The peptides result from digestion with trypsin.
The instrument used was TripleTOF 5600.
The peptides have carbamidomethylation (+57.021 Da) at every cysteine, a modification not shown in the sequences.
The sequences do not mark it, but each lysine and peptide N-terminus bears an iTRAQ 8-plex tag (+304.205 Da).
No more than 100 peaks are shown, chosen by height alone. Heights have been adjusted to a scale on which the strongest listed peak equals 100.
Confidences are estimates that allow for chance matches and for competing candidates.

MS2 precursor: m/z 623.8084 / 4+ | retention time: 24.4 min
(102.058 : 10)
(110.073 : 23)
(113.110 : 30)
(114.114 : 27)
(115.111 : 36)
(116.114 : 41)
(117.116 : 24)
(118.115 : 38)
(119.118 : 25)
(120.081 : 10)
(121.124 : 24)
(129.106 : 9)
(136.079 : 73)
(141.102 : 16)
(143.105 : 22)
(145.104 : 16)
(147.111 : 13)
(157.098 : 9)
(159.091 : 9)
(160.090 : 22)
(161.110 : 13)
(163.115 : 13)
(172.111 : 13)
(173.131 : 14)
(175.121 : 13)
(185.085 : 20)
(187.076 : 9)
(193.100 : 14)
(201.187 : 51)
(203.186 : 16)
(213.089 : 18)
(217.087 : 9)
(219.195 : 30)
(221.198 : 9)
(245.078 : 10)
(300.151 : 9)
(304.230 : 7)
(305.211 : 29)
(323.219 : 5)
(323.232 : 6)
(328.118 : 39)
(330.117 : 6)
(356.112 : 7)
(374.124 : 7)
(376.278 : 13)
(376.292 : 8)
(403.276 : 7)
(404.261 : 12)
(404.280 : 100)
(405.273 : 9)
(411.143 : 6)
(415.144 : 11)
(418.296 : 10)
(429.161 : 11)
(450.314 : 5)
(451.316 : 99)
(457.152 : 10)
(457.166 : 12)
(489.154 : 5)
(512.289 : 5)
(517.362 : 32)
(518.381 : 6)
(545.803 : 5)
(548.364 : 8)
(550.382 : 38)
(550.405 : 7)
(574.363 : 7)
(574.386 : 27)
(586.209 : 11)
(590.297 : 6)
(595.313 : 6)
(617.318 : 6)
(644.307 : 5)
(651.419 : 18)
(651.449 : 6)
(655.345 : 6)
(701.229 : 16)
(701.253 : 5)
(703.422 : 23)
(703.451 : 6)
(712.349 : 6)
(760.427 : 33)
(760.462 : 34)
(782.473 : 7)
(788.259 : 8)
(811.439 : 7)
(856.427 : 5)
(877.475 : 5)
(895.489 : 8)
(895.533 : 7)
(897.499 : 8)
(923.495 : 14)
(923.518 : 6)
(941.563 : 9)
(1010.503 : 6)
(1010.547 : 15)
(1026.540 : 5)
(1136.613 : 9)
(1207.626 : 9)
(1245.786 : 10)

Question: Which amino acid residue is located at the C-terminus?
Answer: Lysine, symbol K.

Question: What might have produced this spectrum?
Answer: VLGEGYSPDDEEDMTVK
Estimated probability: 99%

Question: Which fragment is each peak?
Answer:
  113.110 reporter
  114.114 reporter
  115.111 reporter
  116.114 reporter
  117.116 reporter
  118.115 reporter
  119.118 reporter
  136.079 imm. Y
  305.211 cleaved tag
  376.292 a1
  404.280 b1
  415.144 int SPDD
  451.316 y1
  457.152 int PDDE
  517.362 b2
  550.382 y2
  574.386 b3
  701.229 int PDDEED
  703.422 b4
  782.473 y4
  897.499 y5
  923.518 b6
  1010.547 b7
  1026.540 y6

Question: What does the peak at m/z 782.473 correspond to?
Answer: m/z 782.473 represents y4, namely the last 4 residues (MTVK), charge 1+.